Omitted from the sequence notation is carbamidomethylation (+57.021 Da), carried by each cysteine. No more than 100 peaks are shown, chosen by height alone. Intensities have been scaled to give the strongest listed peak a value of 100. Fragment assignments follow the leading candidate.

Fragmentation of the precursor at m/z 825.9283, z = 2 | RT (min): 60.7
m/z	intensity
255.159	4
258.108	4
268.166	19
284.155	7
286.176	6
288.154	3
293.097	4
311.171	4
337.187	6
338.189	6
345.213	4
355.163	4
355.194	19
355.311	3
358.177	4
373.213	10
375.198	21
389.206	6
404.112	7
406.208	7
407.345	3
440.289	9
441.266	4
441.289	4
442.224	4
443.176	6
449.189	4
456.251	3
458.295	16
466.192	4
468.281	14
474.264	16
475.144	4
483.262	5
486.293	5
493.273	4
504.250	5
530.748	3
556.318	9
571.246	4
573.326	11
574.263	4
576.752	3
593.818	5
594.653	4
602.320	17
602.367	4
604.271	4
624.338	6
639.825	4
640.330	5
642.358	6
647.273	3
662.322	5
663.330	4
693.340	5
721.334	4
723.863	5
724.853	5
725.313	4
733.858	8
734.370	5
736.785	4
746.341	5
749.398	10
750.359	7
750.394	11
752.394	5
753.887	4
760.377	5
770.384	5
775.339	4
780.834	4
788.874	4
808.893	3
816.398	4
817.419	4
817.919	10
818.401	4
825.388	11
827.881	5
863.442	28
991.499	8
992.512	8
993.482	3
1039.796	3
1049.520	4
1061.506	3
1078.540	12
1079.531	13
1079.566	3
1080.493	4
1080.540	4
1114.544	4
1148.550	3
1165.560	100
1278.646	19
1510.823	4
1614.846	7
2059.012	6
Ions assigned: [(268.166, "b3-H2O+"), (286.176, "b3+"), (288.154, "SIS internal"), (345.213, "a4+"), (355.194, "b4-H2O+"), (358.177, "y3-NH3+"), (373.213, "b4+"), (375.198, "y3+"), (389.206, "TSIS internal"), (456.251, "y4-H2O+"), (458.295, "a5+"), (468.281, "b5-H2O+"), (474.264, "y4+"), (486.293, "b5+"), (573.326, "b6+"), (602.320, "y5+"), (639.825, "y11++"), (640.330, "y11++ iso1"), (642.358, "b7-H2O+"), (724.853, "y13-H2O++"), (733.858, "y13++"), (749.398, "y6+"), (760.377, "y14-H2O++"), (817.419, "precursor-NH3++"), (863.442, "y7+"), (991.499, "y8+"), (1049.520, "b10+"), (1061.506, "y9-NH3+"), (1078.540, "y9+"), (1148.550, "y10-NH3+"), (1165.560, "y10+"), (1278.646, "y11+")]
What it could be: {"LATSISSQNFQVAER": "99%"}
Elemental formula: C70H115N21O25
Calculated mass: 1649.8373 Da
Precursor error: +2.9 ppm
Cleavages seen: 11 of 14
Protein match: Serine/threonine-protein phosphatase 2A 56 kDa regulatory subunit delta 1 isoform (par1, Q10428)
Residues: 410-424
Organism: Schizosaccharomyces pombe
Observed mass: 1649.842 Da
Order not fixed by the main ion series: L1-A2, A13-R15

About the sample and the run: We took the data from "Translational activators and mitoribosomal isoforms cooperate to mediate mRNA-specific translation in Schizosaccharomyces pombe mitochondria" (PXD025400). Species of origin: Schizosaccharomyces pombe 927. The sample: material: mitochondria; extract: anti-cMyc immunoprecipitate. The peptides result from digestion with trypsin. Measurements were performed with timsTOF Pro as the instrument.